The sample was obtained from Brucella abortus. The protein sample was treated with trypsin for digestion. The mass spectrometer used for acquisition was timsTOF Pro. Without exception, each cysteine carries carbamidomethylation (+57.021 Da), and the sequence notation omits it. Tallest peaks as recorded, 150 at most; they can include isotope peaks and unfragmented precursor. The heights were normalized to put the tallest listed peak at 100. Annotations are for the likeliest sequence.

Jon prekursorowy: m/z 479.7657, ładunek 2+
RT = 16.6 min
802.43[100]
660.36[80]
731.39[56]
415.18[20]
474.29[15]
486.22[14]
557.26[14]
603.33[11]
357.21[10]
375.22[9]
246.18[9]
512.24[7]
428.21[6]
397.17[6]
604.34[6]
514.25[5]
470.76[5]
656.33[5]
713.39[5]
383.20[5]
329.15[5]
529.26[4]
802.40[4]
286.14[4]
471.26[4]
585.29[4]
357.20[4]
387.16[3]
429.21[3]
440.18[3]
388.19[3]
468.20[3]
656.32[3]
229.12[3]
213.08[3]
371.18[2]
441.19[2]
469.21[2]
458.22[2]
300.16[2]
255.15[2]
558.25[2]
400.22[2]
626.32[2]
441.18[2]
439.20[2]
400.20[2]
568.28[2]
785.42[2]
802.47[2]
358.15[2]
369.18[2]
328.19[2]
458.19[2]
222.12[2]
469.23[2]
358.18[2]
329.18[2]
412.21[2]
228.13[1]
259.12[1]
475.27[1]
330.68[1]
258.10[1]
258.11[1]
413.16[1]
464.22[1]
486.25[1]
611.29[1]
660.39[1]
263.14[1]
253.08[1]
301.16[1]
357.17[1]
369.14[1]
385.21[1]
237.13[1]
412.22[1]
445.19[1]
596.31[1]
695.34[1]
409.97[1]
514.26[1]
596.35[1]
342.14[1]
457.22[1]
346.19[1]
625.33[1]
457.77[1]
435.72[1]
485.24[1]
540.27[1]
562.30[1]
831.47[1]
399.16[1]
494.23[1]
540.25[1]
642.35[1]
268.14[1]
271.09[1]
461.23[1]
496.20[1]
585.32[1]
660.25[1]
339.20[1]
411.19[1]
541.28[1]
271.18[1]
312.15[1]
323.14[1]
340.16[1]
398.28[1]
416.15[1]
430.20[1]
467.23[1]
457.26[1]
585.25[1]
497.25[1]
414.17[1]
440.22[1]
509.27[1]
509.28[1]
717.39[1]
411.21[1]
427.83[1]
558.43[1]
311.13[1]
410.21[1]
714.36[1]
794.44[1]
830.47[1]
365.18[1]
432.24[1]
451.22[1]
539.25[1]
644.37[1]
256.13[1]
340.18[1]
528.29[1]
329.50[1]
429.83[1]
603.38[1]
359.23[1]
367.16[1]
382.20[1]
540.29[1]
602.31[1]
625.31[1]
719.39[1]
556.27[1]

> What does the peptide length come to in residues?
It contains 10 residues.

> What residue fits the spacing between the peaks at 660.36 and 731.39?
Subtraction gives 71.03, which matches the residue mass of alanine (A) (71.04).

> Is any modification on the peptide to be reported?
No modifications to list.

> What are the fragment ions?
246.18,y2+ +VK
375.22,y3+ +E
474.29,y4+ +V
603.33,y5+ +E
660.36,y6+ +G
330.68,y6++
731.39,y7+ +A
802.43,y8+ +A
228.13,b3+ +GVA
485.24,b6+ +AGE
357.21,y3-H2O+
585.32,y5-H2O+
642.35,y6-H2O+
713.39,y7-H2O+
714.36,y7-NH3+
357.20,y7-H2O++
467.23,b6-H2O+
695.34,b8-H2O+
470.76,precursor-H2O++
229.12,EV internal
258.11,AGE internal
286.14,GEV internal
328.19,VEV internal
415.18,GEVE internal
471.26,precursor-H2O++ isotope
604.34,y5+ isotope

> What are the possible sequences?
GVAAGEVEVK
Confidence in the match: 0.99

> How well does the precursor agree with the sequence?
Expected m/z 479.7638; deviation +3.9 ppm.

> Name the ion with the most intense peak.
m/z 802.43: y8+, the last 8 residues (AAGEVEVK), charge 1+.

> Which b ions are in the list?
b3 and b6.

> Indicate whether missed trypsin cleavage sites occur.
Zero missed sites.